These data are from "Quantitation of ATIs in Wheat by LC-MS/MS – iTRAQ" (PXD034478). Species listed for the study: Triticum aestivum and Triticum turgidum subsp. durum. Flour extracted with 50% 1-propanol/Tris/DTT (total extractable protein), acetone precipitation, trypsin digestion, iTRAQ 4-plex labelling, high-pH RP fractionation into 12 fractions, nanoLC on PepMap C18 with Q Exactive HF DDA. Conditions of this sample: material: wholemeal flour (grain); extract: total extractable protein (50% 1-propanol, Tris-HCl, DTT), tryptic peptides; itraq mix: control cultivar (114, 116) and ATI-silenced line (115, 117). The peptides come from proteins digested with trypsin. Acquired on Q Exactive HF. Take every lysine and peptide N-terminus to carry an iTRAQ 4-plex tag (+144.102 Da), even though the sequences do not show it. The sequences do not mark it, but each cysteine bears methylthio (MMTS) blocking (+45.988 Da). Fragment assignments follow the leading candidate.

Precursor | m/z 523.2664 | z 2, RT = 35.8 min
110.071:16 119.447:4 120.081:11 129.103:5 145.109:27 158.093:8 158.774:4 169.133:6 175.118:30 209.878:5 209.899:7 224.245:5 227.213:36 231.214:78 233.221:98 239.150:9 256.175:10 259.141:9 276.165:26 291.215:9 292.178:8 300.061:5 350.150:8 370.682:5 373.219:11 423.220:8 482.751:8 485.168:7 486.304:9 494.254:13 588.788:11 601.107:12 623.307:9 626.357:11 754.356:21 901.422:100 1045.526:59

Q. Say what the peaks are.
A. 175.118 (y1); 276.165 (y2); 623.307 (y5); 754.356 (y6); 292.178 (b1); 423.220 (b2); 494.254 (b3); 158.093 (y1-17); 259.141 (y2-17); 1045.526 (precursor); 350.150 (int. MAF); 120.081 (imm F); 145.109 (tag ion)

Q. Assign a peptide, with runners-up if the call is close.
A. FMAFETR
Estimated confidence: 99%

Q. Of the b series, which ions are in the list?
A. b1, b2 and b3.

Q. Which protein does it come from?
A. EF-hand domain-containing protein (TRITD_1Av1G095730, A0A9R0UXB7, Triticum turgidum), residues 536 to 542 (shared; other genes: 5).